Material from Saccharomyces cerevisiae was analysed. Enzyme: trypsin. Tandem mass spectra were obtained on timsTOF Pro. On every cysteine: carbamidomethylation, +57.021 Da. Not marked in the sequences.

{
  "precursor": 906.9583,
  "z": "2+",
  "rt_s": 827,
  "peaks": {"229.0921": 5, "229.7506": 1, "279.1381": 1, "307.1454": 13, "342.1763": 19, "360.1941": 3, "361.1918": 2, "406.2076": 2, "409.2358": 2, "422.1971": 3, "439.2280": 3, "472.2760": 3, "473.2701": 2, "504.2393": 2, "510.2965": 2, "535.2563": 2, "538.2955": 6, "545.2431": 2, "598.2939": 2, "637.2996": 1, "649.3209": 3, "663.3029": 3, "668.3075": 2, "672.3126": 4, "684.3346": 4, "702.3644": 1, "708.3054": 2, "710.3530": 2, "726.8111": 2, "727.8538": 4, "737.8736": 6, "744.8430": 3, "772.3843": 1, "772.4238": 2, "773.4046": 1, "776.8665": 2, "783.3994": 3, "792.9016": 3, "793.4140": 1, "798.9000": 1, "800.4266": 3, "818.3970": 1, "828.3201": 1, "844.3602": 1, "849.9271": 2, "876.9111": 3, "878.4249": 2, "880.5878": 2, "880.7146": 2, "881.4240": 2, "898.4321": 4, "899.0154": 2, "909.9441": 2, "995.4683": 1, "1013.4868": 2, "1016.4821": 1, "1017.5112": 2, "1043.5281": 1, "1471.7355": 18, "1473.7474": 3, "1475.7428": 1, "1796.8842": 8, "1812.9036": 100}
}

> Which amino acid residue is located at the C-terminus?
Lysine (K)

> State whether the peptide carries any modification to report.
No.

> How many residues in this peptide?
15 residues.

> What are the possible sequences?
NNLPVYVNQVHEVCK, secure, 99%

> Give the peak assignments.
ion	m/z
y2+	307.15
y3+	406.21
y4+	535.26
y5+	672.31
y8+	1013.49
y12+	1471.74
y13++	792.90
y14++	849.93
b2+	229.09
b3+	342.18
b4+	439.23
b5+	538.30
b7+	800.43
y7-H2O+	881.42
y8-H2O+	995.47
y12-NH3++	727.85
b4-NH3+	422.20
b6-NH3+	684.33
b7-NH3+	783.40
parent-NH3++	898.43
parent+	1812.90
internal-LPVY	473.27

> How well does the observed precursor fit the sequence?
Calculated m/z: 906.9567; error: +1.8 ppm.

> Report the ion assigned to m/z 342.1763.
m/z 342.1763 is b3+: the first 3 residues (NNL), charge 1+.

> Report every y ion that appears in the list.
y2, y3, y4, y5, y8, y12, y13 and y14.